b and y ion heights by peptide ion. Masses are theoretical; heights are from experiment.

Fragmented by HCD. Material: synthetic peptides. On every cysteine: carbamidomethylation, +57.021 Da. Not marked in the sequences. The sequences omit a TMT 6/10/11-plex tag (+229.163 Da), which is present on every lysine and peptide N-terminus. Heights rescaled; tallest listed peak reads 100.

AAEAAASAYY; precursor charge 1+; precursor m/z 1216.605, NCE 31
301.207 40 b1+
345.145 5 y2+
372.244 36 b2+
501.287 98 b3+
572.324 92 b4+
643.361 100 b5+
714.398 69 b6+
801.430 54 b7+
872.468 24 b8+
1035.531 5 b9+

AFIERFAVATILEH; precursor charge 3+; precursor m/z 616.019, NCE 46
156.077 100 y1+
285.119 4 y2+
301.207 8 b1+
423.755 4 b5++
448.276 7 b2+
532.808 7 b7++
561.360 7 b3+
582.342 8 b8++
617.861 15 b9++
668.385 10 b10++
690.402 7 b4+
724.927 2 b11++
1156.647 2 y10+

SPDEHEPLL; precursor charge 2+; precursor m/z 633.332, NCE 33
132.102 1 y1+
245.186 20 y2+
317.202 8 b1+
342.239 81 y3+
398.195 60 b5++
462.717 100 b6++
471.281 4 y4+
511.243 68 b7++
529.282 40 b3+
567.785 33 b8++
608.340 1 y5+
658.325 41 b4+
737.383 2 y6+
795.383 34 b5+
924.426 98 b6+

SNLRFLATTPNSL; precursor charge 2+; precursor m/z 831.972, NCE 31
132.102 3 y1+
219.134 10 y2+
317.202 9 b1+
333.177 10 y3+
430.230 100 y4+
431.245 15 b2+
480.795 6 b6++
516.314 13 b7++
531.277 15 y5+
544.329 4 b3+
566.837 18 b8++
616.854 2 y11++
617.361 48 b9++
632.325 2 y6+
665.888 7 b10++
700.430 15 b4+
703.362 1 y7+
722.909 82 b11++
766.425 61 b12++
816.446 2 y8+
847.499 3 b5+
960.583 7 b6+
1031.620 10 b7+
1119.616 3 y10+
1132.668 11 b8+
1232.700 3 y11+
1233.715 36 b9+
1346.743 3 y12+
1444.811 2 b11+

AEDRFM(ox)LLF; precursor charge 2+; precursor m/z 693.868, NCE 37
166.086 23 y1+
279.170 36 y2+
301.207 24 b1+
351.193 45 b4++
424.727 11 b5++
430.250 42 b2+
498.245 12 b6++
545.277 100 b3+
554.787 17 b7++
611.329 12 b8++
686.358 36 y5+
701.378 6 b4+
842.459 11 y6+
957.486 5 y7+

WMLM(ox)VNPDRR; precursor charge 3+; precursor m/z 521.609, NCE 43
166.114 100 y2++
175.119 80 y1+
223.627 1 y3++
272.154 20 y4++
329.175 8 y5++
331.220 37 y2+
378.709 6 y6++
416.250 40 b1+
446.247 1 y3+
543.300 11 y4+
547.290 75 b2+
657.343 3 y5+
660.374 55 b3+
756.411 2 y6+
807.409 6 b4+

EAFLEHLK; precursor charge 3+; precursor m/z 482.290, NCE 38
313.713 34 y3++
359.213 14 b1+
376.276 95 y1+
378.234 1 y4++
430.250 38 b2+
478.756 14 b6++
489.360 100 y2+
543.829 1 y7++
577.318 73 b3+
626.419 20 y3+
690.402 37 b4+
755.461 6 y4+
819.445 45 b5+
868.545 1 y5+

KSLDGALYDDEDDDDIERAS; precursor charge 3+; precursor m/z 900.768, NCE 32
294.218 3 b1++
333.188 10 y3+
337.734 4 b2++
394.276 6 b3++
451.789 100 b4++
462.231 5 y4+
480.300 14 b5++
515.818 54 b6++
572.361 64 b7++
575.315 24 y5+
587.428 3 b1+
653.892 21 b8++
690.342 17 y6+
711.406 39 b9++
768.919 30 b10++
805.369 14 y7+
833.440 10 b11++
890.954 14 b12++
902.571 6 b4+
920.396 14 y8+
948.467 7 b13++
959.593 2 b5+
1005.981 8 b14++
1030.630 7 b6+
1035.422 8 y9+
1063.494 14 b15++
1120.036 1 b16++
1143.714 5 b7+
1164.465 9 y10+
1184.558 2 b17++
1279.492 10 y11+
1394.519 8 y12+
1557.582 5 y13+
1670.666 1 y14+
1798.725 3 y16+

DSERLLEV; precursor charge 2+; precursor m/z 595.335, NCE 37
118.086 10 y1+
247.129 9 y2+
345.197 59 b1+
359.190 95 b4++
360.213 3 y3+
415.732 27 b5++
432.229 19 b2+
472.274 39 b6++
536.795 100 b7++
561.272 48 b3+
629.398 24 y5+
717.373 4 b4+
758.441 9 y6+
830.457 3 b5+
845.473 71 y7+

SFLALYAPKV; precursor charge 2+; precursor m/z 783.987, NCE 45
317.202 59 b1+
464.271 67 b2+
475.344 11 y2+
572.397 76 y3+
577.355 75 b3+
643.434 18 y4+
648.392 100 b4+
761.476 45 b5+
806.497 7 y5+
919.581 3 y6+
924.539 14 b6+
990.619 2 y7+
995.576 3 b7+

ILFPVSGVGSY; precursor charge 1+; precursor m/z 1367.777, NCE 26
343.254 13 b1+
456.338 30 b2+
569.257 4 y6+
603.407 100 b3+
700.460 5 b4+
765.378 40 y8+
799.528 38 b5+
886.560 24 b6+
912.446 16 y9+
943.581 18 b7+
1025.530 7 y10+
1042.650 45 b8+
1099.671 12 b9+
1186.703 16 b10+

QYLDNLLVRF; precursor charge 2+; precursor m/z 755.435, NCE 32
166.086 1 y1+
322.187 6 y2+
358.229 32 b1+
421.256 4 y3+
521.292 16 b2+
534.340 4 y4+
634.376 13 b3+
647.424 4 y5+
672.896 42 b9++
749.403 93 b4+
761.467 100 y6+
863.446 36 b5+
876.494 15 y7+
976.530 37 b6+
989.578 18 y8+
1089.614 24 b7+
1152.641 40 y9+
1188.683 10 b8+

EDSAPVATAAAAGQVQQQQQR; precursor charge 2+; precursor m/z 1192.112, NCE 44
175.119 16 y1+
303.178 4 y2+
359.213 24 b1+
431.236 5 y3+
474.240 100 b2+
559.295 6 y4+
561.272 62 b3+
632.309 50 b4+
687.353 5 y5+
729.362 17 b5+
815.412 5 y6+
828.430 16 b6+
899.467 11 b7+
914.480 3 y7+
1000.515 5 b8+
1042.539 2 y8+
1071.552 4 b9+
1099.560 6 y9+
1142.589 4 b10+
1170.597 6 y10+
1213.626 2 b11+
1241.635 6 y11+
1312.672 5 y12+
1383.709 5 y13+
1484.756 4 y14+
1555.794 4 y15+
1654.862 1 y16+
1751.915 6 y17+
1909.984 2 y19+